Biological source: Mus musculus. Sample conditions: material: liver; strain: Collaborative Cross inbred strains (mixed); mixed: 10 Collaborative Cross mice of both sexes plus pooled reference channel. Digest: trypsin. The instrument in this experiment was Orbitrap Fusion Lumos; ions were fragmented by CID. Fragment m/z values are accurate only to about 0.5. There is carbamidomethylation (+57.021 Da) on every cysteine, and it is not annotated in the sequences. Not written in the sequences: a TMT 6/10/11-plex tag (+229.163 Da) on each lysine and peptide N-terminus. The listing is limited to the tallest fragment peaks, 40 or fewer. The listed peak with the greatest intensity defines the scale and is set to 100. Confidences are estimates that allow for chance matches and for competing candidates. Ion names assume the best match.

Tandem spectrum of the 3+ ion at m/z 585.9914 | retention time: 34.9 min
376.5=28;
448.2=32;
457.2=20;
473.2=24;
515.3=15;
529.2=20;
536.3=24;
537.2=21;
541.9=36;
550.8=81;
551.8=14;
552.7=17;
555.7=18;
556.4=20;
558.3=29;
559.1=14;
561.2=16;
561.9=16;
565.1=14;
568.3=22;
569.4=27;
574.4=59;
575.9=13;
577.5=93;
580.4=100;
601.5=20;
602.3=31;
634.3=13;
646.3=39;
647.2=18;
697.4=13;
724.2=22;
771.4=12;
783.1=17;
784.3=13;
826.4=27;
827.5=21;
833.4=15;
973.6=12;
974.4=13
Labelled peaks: 646.3 -> y6, 569.4 -> b3 +LLI, 697.4 -> b4 +Q, 826.4 -> b5 +E, 973.6 -> b6 +F, 555.7 -> b7^2+ +H, 647.2 -> y6 isotope
Best match: LLIQEFHSSPAER
Estimated probability: 0.99
Runners-up: nothing close
Modifications: only the fixed ones; Chemical formula: C76[13C]4H127N20[15N]O23; Monoisotopic mass: 1754.9518 Da; Precursor mass error: +0.3 ppm; Matched intensity: 15%; Cleavages seen: 5 of 12; Protein: Transmembrane protein 143 (Tmem143, Q8VD26); Position in protein: 82-94; Organism: Mus musculus; Observed mass: 1754.952 Da; Order not fixed by the main ion series: L1-I3, S8-R13